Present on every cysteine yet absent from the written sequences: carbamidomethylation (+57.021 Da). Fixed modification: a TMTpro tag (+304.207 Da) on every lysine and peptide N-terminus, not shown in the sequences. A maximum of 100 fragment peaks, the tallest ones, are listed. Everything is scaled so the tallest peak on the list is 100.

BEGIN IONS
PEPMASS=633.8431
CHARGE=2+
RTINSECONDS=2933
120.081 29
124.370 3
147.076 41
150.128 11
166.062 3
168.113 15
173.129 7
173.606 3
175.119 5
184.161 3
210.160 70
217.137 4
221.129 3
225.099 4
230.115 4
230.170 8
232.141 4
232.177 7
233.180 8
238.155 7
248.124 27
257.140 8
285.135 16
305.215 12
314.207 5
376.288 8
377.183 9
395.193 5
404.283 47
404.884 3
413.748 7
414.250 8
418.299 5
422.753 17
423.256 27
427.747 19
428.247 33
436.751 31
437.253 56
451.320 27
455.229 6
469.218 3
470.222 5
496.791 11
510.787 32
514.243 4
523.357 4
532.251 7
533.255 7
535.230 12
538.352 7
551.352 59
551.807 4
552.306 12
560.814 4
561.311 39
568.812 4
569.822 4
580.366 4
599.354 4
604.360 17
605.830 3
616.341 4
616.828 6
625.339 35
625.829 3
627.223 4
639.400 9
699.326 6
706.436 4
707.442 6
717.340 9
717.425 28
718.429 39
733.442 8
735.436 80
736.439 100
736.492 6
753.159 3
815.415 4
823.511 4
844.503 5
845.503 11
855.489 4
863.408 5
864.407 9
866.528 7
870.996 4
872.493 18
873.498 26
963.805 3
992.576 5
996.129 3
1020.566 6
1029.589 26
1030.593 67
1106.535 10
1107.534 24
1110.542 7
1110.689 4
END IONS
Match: VFPSHFTQ
Confidence in the match: almost certain
Formula: C54[13C]7H88N12[15N]2O15
Precursor error: -1.0 ppm
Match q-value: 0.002
Protein: E3 ubiquitin-protein ligase HUWE1 (Huwe1, Q7TMY8)
Taxon: Mus musculus
Order not fixed by the main ion series: P3-S4
Explained peaks: 120.08 immonium F, 147.08 y1, 230.12 y2-H2O, 248.12 y2, 305.22 intact tag, 376.29 a1, 377.18 y3-H2O, 395.19 y3, 404.28 b1, 427.75 b5-H2O++, 436.75 b5++, 469.22 FPSH internal, 514.24 y4-H2O, 523.36 a2, 532.25 y4, 551.35 b2, 551.81 b7-H2O++, 560.81 b7++, 707.44 a4, 717.43 b4-H2O, 735.44 b4, 844.50 a5, 863.41 y7, 872.49 b5

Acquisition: This sample is of Mus musculus origin. Sample conditions: extract: streptavidin-enriched biotinylated proteins; fraction: fraction 8. Enzymatic digestion was performed using trypsin. MS/MS fragmentation: HCD.